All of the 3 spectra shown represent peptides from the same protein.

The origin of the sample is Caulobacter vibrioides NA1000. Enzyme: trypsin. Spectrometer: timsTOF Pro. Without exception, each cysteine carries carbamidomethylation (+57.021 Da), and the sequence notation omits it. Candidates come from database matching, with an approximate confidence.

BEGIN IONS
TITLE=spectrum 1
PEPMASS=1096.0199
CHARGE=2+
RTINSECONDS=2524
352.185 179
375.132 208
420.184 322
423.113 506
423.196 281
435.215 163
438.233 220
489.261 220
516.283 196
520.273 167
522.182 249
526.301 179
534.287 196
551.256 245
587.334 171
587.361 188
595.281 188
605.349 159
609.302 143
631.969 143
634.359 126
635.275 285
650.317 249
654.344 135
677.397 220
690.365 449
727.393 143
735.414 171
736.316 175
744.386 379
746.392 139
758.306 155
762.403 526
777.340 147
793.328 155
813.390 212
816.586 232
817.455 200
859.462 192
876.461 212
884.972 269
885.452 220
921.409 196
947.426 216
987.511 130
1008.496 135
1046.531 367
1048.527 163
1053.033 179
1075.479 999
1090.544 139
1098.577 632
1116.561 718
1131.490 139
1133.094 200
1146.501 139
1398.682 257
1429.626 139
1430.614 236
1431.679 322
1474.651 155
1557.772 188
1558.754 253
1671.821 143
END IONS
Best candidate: VLSSFVEPGEAPGQGTIVCDE
Match probability: 99%
Fragment assignments: 1075.479 y10, 1116.561 b11, 762.403 b7, 423.113 y3, 744.386 b7-H2O, 635.275 y5, 1398.682 b14, 522.182 y4, 375.132 int(VCD), 516.283 b5-H2O, 534.287 b5, 921.409 y8, 859.462 b8, 736.316 y6, 793.328 y7, 1146.501 y11, 1429.626 y14

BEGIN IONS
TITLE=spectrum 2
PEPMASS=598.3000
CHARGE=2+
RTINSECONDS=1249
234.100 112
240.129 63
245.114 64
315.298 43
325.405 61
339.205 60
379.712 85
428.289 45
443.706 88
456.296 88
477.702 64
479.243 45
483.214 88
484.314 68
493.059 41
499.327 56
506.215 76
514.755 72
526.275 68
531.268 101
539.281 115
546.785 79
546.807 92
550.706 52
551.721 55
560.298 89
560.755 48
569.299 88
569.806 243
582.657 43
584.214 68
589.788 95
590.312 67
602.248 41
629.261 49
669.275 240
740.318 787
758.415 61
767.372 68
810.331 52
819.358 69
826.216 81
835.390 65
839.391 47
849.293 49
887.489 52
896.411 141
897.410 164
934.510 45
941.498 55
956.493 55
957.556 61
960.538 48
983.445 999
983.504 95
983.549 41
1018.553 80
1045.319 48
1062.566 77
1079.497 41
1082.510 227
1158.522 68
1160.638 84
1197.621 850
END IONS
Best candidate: IVSGVAYSRDE
Match probability: 99%
Fragment assignments: 983.445 y9, 740.318 y6, 669.275 y5, 1082.510 y10, 896.411 y8, 589.788 prec-NH3++, 483.214 y9-H2O++, 506.215 y4, 339.205 b4-H2O, 839.391 y7

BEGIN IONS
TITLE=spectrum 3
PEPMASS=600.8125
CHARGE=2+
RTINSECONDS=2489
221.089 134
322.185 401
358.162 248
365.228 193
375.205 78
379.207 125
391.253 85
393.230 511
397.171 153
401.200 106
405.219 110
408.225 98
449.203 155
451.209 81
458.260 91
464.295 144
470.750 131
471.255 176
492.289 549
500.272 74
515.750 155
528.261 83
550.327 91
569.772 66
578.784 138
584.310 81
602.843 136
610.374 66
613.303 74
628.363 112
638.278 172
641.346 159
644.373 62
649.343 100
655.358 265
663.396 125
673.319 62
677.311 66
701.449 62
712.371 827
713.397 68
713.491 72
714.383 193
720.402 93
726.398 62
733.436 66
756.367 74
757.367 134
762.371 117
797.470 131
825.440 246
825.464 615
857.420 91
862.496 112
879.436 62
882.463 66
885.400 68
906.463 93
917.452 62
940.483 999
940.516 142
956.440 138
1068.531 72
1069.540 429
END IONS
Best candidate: ALHAVYGLDQ[Deamidated]L
Match probability: 98%
Fragment assignments: 940.483 b9, 712.371 b7, 825.464 b8, 492.289 b5, 393.230 b4, 1069.540 b10, 322.185 b3, 655.358 b6, 358.162 y3-H2O, 365.228 a4, 449.203 int(YGLD), 464.295 a5, 470.750 b9++, 797.470 a8, 528.261 y5-H2O, 879.436 y8

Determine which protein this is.
Aspartokinase (CCNA_00886, A0A0H3C6R1).

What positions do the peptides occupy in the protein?
VLSSFVEPGEAPGQGTIVCDE (232-252), IVSGVAYSRDE (260-270), ALHAVYGLDQL (405-415).

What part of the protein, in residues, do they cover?
covered=43; length=415 residues; coverage=10%